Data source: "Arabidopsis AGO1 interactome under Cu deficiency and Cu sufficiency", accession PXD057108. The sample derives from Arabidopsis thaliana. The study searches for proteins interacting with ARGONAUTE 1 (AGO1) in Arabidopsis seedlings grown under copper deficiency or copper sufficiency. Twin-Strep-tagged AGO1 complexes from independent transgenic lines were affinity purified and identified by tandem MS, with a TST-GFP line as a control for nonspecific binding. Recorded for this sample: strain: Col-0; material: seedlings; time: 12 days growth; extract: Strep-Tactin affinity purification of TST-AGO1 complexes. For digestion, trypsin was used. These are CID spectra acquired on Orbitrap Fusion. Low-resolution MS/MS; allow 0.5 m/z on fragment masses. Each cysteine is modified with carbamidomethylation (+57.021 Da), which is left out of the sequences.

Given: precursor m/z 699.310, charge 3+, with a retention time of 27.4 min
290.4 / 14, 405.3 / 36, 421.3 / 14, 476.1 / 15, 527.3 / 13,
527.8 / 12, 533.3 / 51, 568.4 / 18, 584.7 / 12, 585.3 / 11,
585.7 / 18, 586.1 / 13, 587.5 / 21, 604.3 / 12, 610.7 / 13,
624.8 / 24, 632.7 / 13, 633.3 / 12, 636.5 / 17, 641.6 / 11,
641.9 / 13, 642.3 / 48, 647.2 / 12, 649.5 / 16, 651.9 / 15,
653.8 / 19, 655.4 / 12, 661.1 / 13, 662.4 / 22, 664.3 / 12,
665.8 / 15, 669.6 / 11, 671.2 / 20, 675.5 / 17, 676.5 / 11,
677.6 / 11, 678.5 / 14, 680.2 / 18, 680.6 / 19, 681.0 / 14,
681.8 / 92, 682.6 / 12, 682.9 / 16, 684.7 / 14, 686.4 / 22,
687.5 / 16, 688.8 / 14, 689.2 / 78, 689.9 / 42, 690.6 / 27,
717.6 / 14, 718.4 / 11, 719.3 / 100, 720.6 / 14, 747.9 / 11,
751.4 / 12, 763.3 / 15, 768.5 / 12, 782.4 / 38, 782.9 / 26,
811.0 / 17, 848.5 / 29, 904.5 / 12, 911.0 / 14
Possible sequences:
- ISEKESEDGCLEGEGATER: confident
PTMs: only the fixed ones
Elemental formula: C82H134N24O38S
Bonds covered: 8 of 18
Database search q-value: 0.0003
Order not fixed by the main ion series: I1-E5, S6-E7, D8-C10, G15-A16, T17-R19
What each peak is:
405.3 y(3)
533.3 y(5)
568.4 b(10)²⁺
587.5 b(5)
624.8 b(11)²⁺
647.2 y(12)²⁺
662.4 y(6)
689.2 b(12)²⁺
719.3 y(7)
782.4 b(14)²⁺
811.0 b(15)²⁺ or y(15)-H2O²⁺
848.5 y(8)